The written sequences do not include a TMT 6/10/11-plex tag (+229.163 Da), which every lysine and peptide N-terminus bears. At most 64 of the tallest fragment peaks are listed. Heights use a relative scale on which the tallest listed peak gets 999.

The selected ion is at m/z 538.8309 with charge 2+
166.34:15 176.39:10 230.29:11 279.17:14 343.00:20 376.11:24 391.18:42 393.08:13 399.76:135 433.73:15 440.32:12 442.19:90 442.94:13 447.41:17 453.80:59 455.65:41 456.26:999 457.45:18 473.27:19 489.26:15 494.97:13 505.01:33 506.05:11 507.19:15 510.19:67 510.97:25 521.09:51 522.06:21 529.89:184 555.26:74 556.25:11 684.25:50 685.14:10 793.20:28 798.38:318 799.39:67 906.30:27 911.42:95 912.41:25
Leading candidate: IIVENLF
Match confidence: 99%
Mods: only the fixed ones
Elemental formula: C49[13C]4H86N9[15N]O13
Theoretical neutral mass: 1075.6480 Da
Precursor mass error: -0.7 ppm
Explained intensity: 72%
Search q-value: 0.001
Protein match: Polypyrimidine tract-binding protein 1 (PTBP1, P26599)
Residues: 186-192
Protein's organism: Homo sapiens
Order not fixed by the main ion series: none
What each peak is: 343.00 = b1, 456.26 = b2, 555.26 = b3, 684.25 = b4, 798.38 = b5, 911.42 = b6, 376.11 = y3-17, 505.01 = y4-17, 529.89 = precursor-18^2, 457.45 = b2 iso1, 506.05 = y4-17 iso1, 556.25 = b3 iso1, 685.14 = b4 iso1, 799.39 = b5 iso1, 912.41 = b6 iso1

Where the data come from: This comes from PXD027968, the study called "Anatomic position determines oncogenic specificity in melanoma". Sample species: Homo sapiens. Proteins were digested with trypsin. Tandem mass spectra were obtained on Orbitrap Fusion Lumos by means of CID fragmentation. The fragment scans are low resolution (about ±0.5 m/z).